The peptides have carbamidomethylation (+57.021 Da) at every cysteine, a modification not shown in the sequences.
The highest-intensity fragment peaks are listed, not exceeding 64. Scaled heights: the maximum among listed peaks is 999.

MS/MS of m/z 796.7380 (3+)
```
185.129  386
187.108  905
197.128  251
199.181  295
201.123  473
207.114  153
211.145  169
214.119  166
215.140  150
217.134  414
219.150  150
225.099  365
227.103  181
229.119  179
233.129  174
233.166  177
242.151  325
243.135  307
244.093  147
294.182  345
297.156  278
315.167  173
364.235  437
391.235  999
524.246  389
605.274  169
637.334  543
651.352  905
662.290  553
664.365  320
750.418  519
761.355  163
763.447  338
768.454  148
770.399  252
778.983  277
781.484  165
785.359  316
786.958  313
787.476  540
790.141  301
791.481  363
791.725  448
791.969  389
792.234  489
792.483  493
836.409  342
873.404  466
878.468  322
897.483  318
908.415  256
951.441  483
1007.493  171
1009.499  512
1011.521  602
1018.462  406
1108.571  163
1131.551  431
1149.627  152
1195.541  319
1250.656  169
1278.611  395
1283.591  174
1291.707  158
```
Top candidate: LIHSGELFNVFLDDHPYPFK
Conf.: 0.99
Calculated monoisotopic mass: 2387.1950 Da; Mass error: -1.2 ppm; Bond coverage: 11 of 19; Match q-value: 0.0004; Peptide ends: one end was not made by the enzyme
Peak assignments: 294.18: y(2) | 391.24: y(3) | 651.35: y(5) | 1018.46: y(8) | 1131.55: y(9) | 1278.61: y(10) | 364.24: b(3) | 637.33: b(6) | 750.42: b(7) | 897.48: b(8) | 1011.52: b(9) | 217.13: b(4)-H2O++ | 199.18: a(2)

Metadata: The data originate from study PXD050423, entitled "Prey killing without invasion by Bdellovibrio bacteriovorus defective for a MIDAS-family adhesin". Conditions of this sample: organism: Escherichia coli prey with Bdellovibrio bacteriovorus predator; strain: B. bacteriovorus HD100 Δbd0875 on E. coli S17-1; material: empty bdelloplasts enriched by Percoll gradient; genotype: predator deletion of bd0875 (MIDAS adhesin). The sample was digested using trypsin. The spectra come from Q Exactive, and fragmentation was by HCD.